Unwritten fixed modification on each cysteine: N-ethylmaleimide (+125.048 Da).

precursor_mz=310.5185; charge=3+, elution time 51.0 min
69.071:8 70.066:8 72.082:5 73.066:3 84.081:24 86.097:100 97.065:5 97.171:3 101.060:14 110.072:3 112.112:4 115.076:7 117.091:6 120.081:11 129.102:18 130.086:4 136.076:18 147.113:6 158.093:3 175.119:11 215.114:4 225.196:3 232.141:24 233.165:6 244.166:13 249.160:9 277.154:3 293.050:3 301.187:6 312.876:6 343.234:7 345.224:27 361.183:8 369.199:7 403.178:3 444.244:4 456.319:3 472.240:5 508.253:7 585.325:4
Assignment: KVDEIIGR - 0.99
Modified residues: none | Precursor error: -0.5 ppm | Backbone bonds with an ion: 4 of 7 | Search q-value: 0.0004 | From protein: Ergic53, isoform A (ergic53, Q9V3A8) | Protein's organism: Drosophila melanogaster
What each peak is:
175.119 y1
232.141 y2
345.224 y3
472.240 b4
585.325 b5
158.093 y1-NH3
215.114 y2-NH3
444.244 a4
72.082 imm V
84.081 imm K-NH3
86.097 imm L/I

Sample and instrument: The biological material was derived from Drosophila melanogaster. Recorded for this sample: strain: S2R+; material: cells; genotype: control knockdown (lacZ dsRNA). The peptides result from digestion with trypsin. Instrument = Q Exactive Plus; fragmentation = HCD.